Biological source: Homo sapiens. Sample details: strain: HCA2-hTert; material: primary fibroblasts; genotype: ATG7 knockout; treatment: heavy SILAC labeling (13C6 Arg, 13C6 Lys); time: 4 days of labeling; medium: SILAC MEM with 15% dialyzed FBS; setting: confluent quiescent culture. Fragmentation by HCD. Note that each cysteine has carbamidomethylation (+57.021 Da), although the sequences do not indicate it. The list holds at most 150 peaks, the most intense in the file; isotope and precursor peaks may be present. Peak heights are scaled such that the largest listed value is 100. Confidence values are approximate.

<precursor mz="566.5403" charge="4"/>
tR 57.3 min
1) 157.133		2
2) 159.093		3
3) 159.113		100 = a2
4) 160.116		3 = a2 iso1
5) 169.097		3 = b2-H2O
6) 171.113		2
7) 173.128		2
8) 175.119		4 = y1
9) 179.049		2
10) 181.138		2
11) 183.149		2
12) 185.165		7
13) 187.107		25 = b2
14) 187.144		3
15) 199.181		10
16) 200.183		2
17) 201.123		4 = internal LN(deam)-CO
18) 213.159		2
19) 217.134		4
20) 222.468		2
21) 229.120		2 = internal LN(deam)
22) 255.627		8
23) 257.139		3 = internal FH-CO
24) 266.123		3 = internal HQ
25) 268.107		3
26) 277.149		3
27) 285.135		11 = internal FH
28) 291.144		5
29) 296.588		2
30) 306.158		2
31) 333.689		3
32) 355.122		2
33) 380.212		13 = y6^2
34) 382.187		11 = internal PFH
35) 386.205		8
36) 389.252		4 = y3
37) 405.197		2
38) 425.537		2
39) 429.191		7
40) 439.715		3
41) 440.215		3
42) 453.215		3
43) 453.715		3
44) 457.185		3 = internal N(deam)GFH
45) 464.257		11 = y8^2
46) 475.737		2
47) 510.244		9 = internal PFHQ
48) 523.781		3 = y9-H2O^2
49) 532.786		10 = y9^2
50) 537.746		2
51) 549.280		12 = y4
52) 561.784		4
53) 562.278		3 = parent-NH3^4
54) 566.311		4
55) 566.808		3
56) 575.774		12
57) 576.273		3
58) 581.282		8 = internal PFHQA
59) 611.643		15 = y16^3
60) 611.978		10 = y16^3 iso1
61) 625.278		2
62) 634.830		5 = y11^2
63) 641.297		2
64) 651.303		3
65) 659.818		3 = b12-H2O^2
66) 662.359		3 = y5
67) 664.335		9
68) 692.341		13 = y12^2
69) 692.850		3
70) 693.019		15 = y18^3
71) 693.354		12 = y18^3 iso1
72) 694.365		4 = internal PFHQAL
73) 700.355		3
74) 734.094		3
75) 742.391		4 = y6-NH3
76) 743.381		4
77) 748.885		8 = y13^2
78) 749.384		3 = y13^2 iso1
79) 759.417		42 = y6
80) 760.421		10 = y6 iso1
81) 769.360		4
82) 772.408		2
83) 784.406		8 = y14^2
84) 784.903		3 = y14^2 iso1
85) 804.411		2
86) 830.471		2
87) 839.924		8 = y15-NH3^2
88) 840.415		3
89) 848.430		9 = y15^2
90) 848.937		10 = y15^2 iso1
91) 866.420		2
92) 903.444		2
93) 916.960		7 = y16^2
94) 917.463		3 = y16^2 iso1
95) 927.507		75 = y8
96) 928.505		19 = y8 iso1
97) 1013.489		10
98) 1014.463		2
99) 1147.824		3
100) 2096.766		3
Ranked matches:
1. SVPFHQALN(deam)GFHPAPLCTIR	99%
Modified residues: deamidation on N9
Monoisotopic mass: 2262.1368 Da
Precursor mass error: -2.1 ppm
Source protein: Damage-control phosphatase ARMT1 (ARMT1, Q9H993)
Location: 382-401
Precursor neutral mass: 2262.132 Da